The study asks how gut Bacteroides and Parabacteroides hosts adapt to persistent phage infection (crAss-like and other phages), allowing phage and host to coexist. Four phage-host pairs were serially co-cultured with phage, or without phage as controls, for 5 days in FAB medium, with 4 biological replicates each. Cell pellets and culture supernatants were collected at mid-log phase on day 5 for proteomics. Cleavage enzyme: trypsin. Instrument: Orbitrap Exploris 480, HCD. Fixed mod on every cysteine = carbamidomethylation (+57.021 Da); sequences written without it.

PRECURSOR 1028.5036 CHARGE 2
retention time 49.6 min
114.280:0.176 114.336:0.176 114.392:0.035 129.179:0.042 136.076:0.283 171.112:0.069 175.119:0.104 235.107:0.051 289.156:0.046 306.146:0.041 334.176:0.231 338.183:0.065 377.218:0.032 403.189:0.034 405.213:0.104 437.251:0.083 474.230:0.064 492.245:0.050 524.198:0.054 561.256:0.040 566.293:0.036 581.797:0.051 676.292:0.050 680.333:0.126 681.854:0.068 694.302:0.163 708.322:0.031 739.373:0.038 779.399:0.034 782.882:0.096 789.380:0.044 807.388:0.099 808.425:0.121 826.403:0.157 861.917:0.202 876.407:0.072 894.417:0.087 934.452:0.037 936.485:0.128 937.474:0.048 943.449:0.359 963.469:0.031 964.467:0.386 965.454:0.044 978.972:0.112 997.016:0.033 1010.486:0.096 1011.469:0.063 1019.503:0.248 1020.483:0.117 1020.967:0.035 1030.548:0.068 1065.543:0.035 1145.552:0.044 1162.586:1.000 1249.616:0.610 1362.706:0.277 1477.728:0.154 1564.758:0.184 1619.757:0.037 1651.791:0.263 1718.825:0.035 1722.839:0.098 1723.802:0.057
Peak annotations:
ion	m/z
y9	1162.586
y10	1249.616
y16(2+)	943.449
imm(Y)	136.076
y11	1362.706
y14	1651.791
parent-18(2+)	1019.503
b3	334.176
y15(2+)	861.917
y13	1564.758
b7	694.302
y14(2+)	826.403
y12	1477.728
y7	936.485
y5	680.333
y6	808.425
y17(2+)	978.972
b4	405.213
y1	175.119
b8	807.388
y15	1722.839
y13(2+)	782.882
b9	894.417
y3	437.251
b9-18	876.407
b2	171.112
y11(2+)	681.854
y2	338.183
b5-18	474.230
int(AY)	235.107
y9(2+)	581.797
b7-18	676.292
b5	492.245
y9-17	1145.552
b8-18	789.380
int(AYA)	306.146
y12(2+)	739.373
y16-18(2+)	934.452
b15	1619.757
y4	566.293
y8	1065.543
b16	1718.825
a4	377.218
ID: VAYASSDLSPEQKNEVYR (high, 99%)
Elemental formula: C89H138N24O32; Monoisotopic mass: 2054.9909 Da; Bond coverage: 17 of 17; Residues whose order the peaks leave open: none